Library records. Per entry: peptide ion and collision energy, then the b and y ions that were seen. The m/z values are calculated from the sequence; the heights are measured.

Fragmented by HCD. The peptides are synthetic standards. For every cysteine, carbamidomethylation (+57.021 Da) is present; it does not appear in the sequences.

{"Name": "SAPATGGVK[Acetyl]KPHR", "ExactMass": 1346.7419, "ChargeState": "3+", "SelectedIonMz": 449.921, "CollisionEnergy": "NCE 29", "mz_values": [1092.627, 1021.590, 920.542, 707.431, 595.344, 546.817, 537.326, 511.299, 460.775, 432.264, 409.231, 354.219, 205.119, 175.119, 159.076], "intensity_values": [2, 10, 8, 12, 98, 80, 16, 100, 26, 10, 57, 6, 6, 16, 26], "ann": ["y10", "y9", "y8", "y5", "y11^2", "y10^2", "y4", "y9^2", "y8^2", "y7^2", "y3", "y5^2", "y3^2", "y1", "b2"]}

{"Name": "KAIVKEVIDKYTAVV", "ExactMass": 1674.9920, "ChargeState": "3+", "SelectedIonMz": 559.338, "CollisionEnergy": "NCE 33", "mz_values": [1124.704, 996.609, 908.509, 881.582, 795.425, 779.964, 768.498, 730.430, 694.911, 669.429, 644.387, 562.856, 552.303, 540.387, 498.808, 412.292, 384.753, 335.218, 313.223, 217.155, 118.086], "intensity_values": [2, 7, 3, 7, 6, 13, 14, 56, 11, 8, 15, 10, 2, 9, 3, 28, 11, 6, 16, 36, 100], "ann": ["b10", "b9", "y8", "b8", "y7", "b14^2", "b7", "b13^2", "b12^2", "b6", "b11^2", "b10^2", "y5", "b5", "b9^2", "b4", "b7^2", "b6^2", "b3", "y2", "y1"]}

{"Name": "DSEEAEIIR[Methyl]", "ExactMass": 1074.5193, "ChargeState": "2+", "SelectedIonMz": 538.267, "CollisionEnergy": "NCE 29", "mz_values": [873.468, 744.425, 615.382, 544.345, 461.151, 415.303, 332.109, 302.219, 203.066, 189.135], "intensity_values": [18, 56, 100, 58, 12, 44, 20, 42, 44, 38], "ann": ["y7", "y6", "y5", "y4", "b4", "y3", "b3", "y2", "b2", "y1"]}

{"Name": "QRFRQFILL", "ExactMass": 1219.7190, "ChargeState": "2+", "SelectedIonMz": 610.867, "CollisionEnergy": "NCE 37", "mz_values": [976.548, 936.567, 789.498, 588.336, 546.837, 545.319, 488.777, 432.235, 358.701, 294.672, 285.167, 245.186, 132.102], "intensity_values": [9, 57, 9, 11, 11, 77, 77, 100, 48, 45, 27, 75, 27], "ann": ["b7", "y7", "y6", "b4", "y8^2", "b8^2", "b7^2", "b3", "b5^2", "b4^2", "b2", "y2", "y1"]}

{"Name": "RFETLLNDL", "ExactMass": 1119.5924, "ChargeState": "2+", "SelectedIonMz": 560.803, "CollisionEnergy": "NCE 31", "mz_values": [989.505, 874.478, 760.435, 647.351, 534.267, 495.256, 474.256, 437.743, 433.219, 380.721, 361.172, 324.179, 304.177, 247.129, 132.102], "intensity_values": [35, 40, 71, 100, 20, 17, 4, 2, 11, 2, 11, 2, 2, 34, 17], "ann": ["b8", "b7", "b6", "b5", "b4", "b8^2", "y4", "b7^2", "b3", "b6^2", "y3", "b5^2", "b2", "y2", "y1"]}

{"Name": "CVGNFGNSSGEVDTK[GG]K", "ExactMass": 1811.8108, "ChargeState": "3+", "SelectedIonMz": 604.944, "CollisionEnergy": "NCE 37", "mz_values": [1235.586, 1178.565, 1064.522, 977.490, 890.458, 833.436, 749.304, 704.394, 635.261, 605.325, 578.239, 490.298, 431.171, 389.251, 317.128, 260.106, 147.113], "intensity_values": [5, 3, 16, 27, 52, 20, 4, 61, 8, 100, 22, 57, 40, 44, 13, 27, 16], "ann": ["y11", "y10", "y9", "y8", "y7", "y6", "b7", "y5", "b6", "y4", "b5", "y3", "b4", "y2", "b3", "b2", "y1"]}

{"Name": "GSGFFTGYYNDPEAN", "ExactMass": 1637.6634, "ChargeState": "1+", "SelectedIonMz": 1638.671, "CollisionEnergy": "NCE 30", "mz_values": [1209.485, 980.415, 822.326, 817.352, 654.288, 597.267, 545.220, 496.219, 430.193, 349.151, 204.098, 133.061], "intensity_values": [15, 10, 9, 16, 8, 8, 17, 6, 100, 4, 7, 5], "ann": ["b11", "b9", "y7", "b8", "b7", "b6", "y5", "b5", "y4", "b4", "y2", "y1"]}